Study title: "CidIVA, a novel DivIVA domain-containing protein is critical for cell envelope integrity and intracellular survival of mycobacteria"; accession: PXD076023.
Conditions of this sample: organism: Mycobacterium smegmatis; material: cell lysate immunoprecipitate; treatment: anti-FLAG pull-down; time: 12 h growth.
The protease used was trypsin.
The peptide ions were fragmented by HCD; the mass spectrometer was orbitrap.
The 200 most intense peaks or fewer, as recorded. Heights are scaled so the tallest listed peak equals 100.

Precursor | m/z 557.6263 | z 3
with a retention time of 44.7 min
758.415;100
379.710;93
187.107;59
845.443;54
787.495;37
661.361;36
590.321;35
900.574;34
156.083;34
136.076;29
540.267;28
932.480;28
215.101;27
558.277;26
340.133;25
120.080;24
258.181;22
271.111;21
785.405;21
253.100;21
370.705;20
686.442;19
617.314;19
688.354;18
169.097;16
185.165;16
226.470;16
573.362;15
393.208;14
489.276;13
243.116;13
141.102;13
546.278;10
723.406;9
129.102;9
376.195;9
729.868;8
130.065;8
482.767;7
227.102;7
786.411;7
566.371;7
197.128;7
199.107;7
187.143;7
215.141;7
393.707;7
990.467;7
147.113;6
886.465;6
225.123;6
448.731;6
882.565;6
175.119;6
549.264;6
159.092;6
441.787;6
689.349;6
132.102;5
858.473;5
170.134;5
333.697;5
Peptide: VPLLGADGYPAAWNAR, highly likely
Precursor error: -0.3 ppm; Explained intensity: 14%; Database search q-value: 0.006; Measured neutral mass: 1669.857 Da; Stretches of unproven order: V1-P2, L3-G8, W13-A15
Annotation:
- 175.119: y1
- 546.278: y4
- 617.314: y5
- 688.354: y6
- 785.405: y7
- 393.208: y7²⁺
- 197.128: b2
- 723.406: b8
- 886.465: b9
- 858.473: a9
- 136.076: Imm-Y
- 159.092: Imm-W
- 393.707: y7²⁺ iso1
- 786.411: y7 iso1